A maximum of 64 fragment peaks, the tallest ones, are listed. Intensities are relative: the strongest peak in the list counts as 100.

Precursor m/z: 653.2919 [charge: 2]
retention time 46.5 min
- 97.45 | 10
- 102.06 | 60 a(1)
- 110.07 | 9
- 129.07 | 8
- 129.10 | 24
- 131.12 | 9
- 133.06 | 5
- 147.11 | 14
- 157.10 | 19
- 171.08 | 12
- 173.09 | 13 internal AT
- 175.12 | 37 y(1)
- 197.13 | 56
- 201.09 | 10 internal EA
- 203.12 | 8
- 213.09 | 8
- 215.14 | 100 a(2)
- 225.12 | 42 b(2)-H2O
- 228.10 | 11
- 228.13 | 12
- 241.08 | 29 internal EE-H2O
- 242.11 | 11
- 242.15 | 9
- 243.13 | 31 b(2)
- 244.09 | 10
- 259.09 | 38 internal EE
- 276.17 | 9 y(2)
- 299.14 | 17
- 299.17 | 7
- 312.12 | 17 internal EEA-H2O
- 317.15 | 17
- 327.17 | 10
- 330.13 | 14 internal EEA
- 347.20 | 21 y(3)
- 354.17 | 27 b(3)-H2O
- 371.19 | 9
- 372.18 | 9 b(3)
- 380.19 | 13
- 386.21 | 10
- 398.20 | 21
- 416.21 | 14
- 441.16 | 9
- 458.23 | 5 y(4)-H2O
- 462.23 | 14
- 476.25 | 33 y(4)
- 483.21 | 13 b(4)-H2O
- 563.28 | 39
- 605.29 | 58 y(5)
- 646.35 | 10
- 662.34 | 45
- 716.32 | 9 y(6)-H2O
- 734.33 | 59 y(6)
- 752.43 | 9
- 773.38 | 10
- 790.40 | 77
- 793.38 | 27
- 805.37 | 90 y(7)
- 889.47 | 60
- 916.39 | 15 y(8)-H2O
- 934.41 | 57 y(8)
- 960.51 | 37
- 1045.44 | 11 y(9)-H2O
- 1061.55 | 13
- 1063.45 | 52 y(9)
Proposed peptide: Q[Deamidated]LEEAEEEATR, probability 0.98
Modifications: deamidation on Q1
Theoretical neutral mass: 1304.5732 Da
Precursor mass error: -3.0 ppm
Bonds covered: 9 of 10
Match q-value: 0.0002
Protein match: Myosin-10 (Myh10, Q61879)
Organism: Mus musculus
Precursor neutral mass: 1304.569 Da
Stretches of unproven order: Q1-L2

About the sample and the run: The biological material was derived from Mus musculus. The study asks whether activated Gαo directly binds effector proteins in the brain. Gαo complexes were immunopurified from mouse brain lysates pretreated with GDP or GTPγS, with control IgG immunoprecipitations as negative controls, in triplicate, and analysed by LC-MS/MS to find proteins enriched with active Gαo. Protease: trypsin. MS2 spectra: HCD, acquired on Q Exactive Plus.